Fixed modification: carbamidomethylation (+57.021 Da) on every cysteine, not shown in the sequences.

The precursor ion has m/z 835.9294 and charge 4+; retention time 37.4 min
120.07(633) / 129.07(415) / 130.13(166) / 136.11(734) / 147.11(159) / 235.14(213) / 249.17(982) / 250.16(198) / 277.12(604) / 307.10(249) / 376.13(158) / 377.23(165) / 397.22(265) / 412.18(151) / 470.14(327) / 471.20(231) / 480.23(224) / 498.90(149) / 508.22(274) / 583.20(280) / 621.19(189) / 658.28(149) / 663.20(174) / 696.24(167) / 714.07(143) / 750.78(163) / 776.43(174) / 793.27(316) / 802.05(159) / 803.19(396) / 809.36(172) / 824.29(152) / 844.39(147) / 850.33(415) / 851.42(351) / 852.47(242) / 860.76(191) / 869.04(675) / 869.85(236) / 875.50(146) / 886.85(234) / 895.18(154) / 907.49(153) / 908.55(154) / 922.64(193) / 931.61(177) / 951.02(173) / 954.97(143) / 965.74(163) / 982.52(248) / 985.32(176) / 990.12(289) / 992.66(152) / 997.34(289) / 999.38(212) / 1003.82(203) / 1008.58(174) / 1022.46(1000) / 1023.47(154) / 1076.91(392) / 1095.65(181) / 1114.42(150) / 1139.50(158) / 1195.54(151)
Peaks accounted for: 120.07 [imm(F)]; 129.07 [y1-H2O]; 136.11 [imm(Y)]; 147.11 [y1]; 249.17 [a2]; 277.12 [b2]; 307.10 [y2]; 376.13 [b3]; 397.22 [y6++]; 470.14 [y3]; 498.90 [b9++]; 583.20 [y4]; 663.20 [b12++]; 696.24 [y5]; 793.27 [y6]; 850.33 [y7]; 886.85 [y15++]; 965.74 [y25+++]; 990.12 [b18-H2O++]; 997.34 [y8]; 1008.58 [y17++]; 1022.46 [y27+++]
First choice: IYVASIHPDLSEEDIKSVFEAFGPILYCK
Est. probability: 0.99
Elemental formula: C155H234N34O46S | Calculated mass: 3339.6737 Da | Explained intensity: 49% | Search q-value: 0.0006 | Taxon: Drosophila melanogaster | Order not shown by the fragments: I1-Y2, S5-D9, L10-E12, E13-D14, I15-A21

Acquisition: The study's record names Drosophila melanogaster and Homo sapiens. Experimental condition: strain: S2. Proteolysis: trypsin. Measurements were performed with Orbitrap Fusion as the instrument. Fragments were measured at unit resolution, so match them within 0.5 m/z.